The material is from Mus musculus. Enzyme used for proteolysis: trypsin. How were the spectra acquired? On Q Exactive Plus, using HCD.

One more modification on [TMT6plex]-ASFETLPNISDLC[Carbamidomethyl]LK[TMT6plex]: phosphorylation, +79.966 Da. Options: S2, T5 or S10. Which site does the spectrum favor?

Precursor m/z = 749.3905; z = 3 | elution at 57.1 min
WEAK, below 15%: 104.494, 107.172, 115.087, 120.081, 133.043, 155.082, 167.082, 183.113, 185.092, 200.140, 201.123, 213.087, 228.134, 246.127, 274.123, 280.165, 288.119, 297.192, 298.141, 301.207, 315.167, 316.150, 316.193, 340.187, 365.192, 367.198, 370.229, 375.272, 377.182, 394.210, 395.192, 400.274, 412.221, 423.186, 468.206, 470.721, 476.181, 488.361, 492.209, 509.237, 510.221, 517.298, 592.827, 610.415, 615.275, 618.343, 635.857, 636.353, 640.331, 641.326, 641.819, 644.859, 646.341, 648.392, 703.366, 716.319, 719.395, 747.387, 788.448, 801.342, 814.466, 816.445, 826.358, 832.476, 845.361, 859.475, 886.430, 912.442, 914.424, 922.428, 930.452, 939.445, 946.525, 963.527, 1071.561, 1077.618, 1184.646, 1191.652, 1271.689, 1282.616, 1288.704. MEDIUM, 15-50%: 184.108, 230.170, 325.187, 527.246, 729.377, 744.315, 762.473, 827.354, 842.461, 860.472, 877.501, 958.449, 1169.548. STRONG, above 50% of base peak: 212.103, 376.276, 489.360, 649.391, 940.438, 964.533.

What is seen for b2 at 468.206, b4 at 744.315 and y12^2+ at 816.445 fits S2 and does not fit T5. b6 at 958.449, y6 at 964.533 and b8 at 1169.548 will fit S2 but will not fit S10. Assigned site S2: [TMT6plex]-AS[Phospho]FETLPNISDLC[Carbamidomethyl]LK[TMT6plex].

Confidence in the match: secure
Annotated peaks: 120.081 = imm. F | 133.043 = imm. C(cam) | 183.113 = int. IS-H2O | 184.108 = int. PN-CO | 200.140 = int. NI-CO | 201.123 = int. IS | 212.103 = int. PN | 228.134 = int. NI | 230.170 = whole tag | 246.127 = int. LC[Carbamidomethyl]-CO | 274.123 = int. LC[Carbamidomethyl] | 298.141 = int. ISD-H2O | 301.207 = b1 | 315.167 = int. NIS | 316.150 = int. ISD | 325.187 = int. LPN | 370.229 = b2-H3PO4 | 376.276 = y1 | 412.221 = int. PNIS | 468.206 = b2 | 476.181 = int. SDLC[Carbamidomethyl] | 489.360 = y2 | 517.298 = b3-H3PO4 | 527.246 = int. PNISD | 615.275 = b3 | 635.857 = y9-H2O^2+ | 636.353 = y9-NH3^2+ | 640.331 = int. PNISDL | 644.859 = y9^2+ | 646.341 = b4-H3PO4 | 649.391 = y3 | 716.319 = a4 | 744.315 = b4 | 747.387 = b5-H3PO4 | 762.473 = y4 | 816.445 = y12^2+ | 827.354 = b5-H2O | 845.361 = b5 | 860.472 = b6-H3PO4 | 877.501 = y5 | 930.452 = a6 | 940.438 = b6-H2O | 946.525 = y6-H2O | 958.449 = b6 | 964.533 = y6 | 1071.561 = b8-H3PO4 | 1077.618 = y7 | 1169.548 = b8 | 1184.646 = b9-H3PO4 | 1191.652 = y8 | 1271.689 = b10-H3PO4 | 1282.616 = b9 | 1288.704 = y9